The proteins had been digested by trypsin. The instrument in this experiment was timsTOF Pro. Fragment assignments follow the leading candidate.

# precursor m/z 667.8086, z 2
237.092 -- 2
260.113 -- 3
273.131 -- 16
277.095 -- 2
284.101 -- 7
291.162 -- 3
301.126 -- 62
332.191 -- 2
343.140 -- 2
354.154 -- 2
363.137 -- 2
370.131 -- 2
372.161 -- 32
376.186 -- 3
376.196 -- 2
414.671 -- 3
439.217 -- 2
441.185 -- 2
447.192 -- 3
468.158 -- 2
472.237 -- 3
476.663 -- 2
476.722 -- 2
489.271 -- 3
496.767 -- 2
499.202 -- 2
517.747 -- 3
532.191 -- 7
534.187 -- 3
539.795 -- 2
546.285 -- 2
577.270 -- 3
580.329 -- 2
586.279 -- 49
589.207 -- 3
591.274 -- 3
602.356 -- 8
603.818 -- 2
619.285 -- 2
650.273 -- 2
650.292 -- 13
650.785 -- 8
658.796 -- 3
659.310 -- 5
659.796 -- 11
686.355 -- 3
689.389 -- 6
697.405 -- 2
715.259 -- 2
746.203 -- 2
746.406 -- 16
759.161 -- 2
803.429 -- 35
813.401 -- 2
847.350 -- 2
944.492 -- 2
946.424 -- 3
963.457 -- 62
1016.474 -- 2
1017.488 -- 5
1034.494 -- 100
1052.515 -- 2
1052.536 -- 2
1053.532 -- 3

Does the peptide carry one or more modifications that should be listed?
Modified: yes (carbamidomethylation on C4).

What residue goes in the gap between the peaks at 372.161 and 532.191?
The gap amounts to 160.030; the matching residue is cysteine (C) with carbamidomethylation at residue mass 160.031.

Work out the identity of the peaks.
- a2, 273.13
- b2, 301.13
- b3-H2O, 354.15
- b3, 372.16
- y3, 376.19
- b8-H2O^2, 414.67
- y4, 489.27
- y10^2, 517.75
- b4, 532.19
- y11-H2O^2, 577.27
- y11^2, 586.28
- b5, 589.21
- y5, 602.36
- y6, 689.39
- b7-H2O, 715.26
- y7, 746.41
- y8, 803.43
- y9-NH3, 946.42
- y9, 963.46
- y10-H2O, 1016.47
- y10, 1034.49

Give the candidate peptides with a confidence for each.
YHAC(cam)GGSLLNSR (almost certain)

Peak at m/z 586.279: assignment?
Ion: y11^2. m/z: 586.279. Corresponds to the last 11 residues (HACGGSLLNSR), charge 2+.